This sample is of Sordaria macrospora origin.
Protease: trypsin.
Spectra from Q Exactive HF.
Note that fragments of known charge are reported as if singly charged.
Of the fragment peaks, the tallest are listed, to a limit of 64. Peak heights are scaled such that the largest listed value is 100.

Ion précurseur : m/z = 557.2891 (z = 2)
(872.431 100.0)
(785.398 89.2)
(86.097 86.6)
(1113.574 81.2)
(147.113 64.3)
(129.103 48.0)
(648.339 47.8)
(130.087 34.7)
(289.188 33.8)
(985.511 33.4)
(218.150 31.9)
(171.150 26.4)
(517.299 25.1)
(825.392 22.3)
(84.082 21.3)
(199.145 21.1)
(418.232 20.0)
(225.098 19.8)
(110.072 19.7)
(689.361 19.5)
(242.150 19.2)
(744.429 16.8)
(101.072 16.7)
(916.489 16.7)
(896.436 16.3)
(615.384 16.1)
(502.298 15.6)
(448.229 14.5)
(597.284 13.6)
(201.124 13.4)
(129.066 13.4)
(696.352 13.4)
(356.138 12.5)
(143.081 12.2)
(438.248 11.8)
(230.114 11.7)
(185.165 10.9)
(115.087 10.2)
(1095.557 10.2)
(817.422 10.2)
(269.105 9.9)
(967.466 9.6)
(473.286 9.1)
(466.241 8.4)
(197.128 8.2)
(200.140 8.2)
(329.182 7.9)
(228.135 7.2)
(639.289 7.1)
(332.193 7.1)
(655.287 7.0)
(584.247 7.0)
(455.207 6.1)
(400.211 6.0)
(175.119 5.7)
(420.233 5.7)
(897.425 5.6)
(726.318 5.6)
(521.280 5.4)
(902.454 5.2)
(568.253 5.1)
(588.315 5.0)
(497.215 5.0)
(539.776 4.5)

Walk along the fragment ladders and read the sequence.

The uncharged mass of the precursor at m/z 557.2891 (2+) is 1112.564 Da.

y series from the C-terminal end, starting value H2O + H+ (19.018):
y1 147.113: +128.095 = K
y2 218.150: +71.037 = A
y3 289.188: +71.038 = A
y4 418.232: +129.044 = E
y5 517.299: +99.067 = V
y6 648.339: +131.040 = M
y7 785.398: +137.059 = H
y8 872.431: +87.033 = S
y9 985.511: +113.080 = L/I
Going from the last y ion to the whole peptide (MH+): 128.06 = perhaps Q, or A + G (order unknown)

b ions in order from the N-terminus, measured from a proton (1.007):
b? 129.066: +128.059 = perhaps Q, or A + G (order unknown)
b? 242.150: +113.084 = L/I
b? 329.182: +87.032 = S
b? 466.241: +137.059 = H
b? 597.284: +131.043 = M
b? 696.352: +99.068 = V
b? 825.392: +129.040 = E
b? 896.436: +71.044 = A
b? 967.466: +71.030 = A
Difference between MH+ less water and the last b ion: 128.09 = K

The steps fix [128.059 Da]LSHMVEAAK, where a mass stands for residues that they leave open. Read L as L or I.

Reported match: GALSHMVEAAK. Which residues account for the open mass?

GA accounts for the 128.059 gap (calc. 128.059).
Whole peptide: calculated 1112.565 Da, measured 1112.564.

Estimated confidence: confident
Ion assignments:
y1 147.113
y2 218.150
y3 289.188
y4 418.232
y5 517.299
y6 648.339
y7 785.398
y8 872.431
y9 985.511
b2 129.066
b3 242.150
b4 329.182
b5 466.241
b6 597.284
b7 696.352
b8 825.392
b9 896.436
b10 967.466
y1-H2O 129.103
y1-NH3 130.087
y2-H2O 200.140
y2-NH3 201.124
b5-H2O 448.229
a2 101.072
a5 438.248
precursor 1113.574
int AA-CO 115.087
int AA 143.081
int SH 225.098
int HM 269.105
int SHM 356.138
int SHMV 455.207
int HMVE 497.215
K-NH3 immonium 84.082
L/I immonium 86.097
H immonium 110.072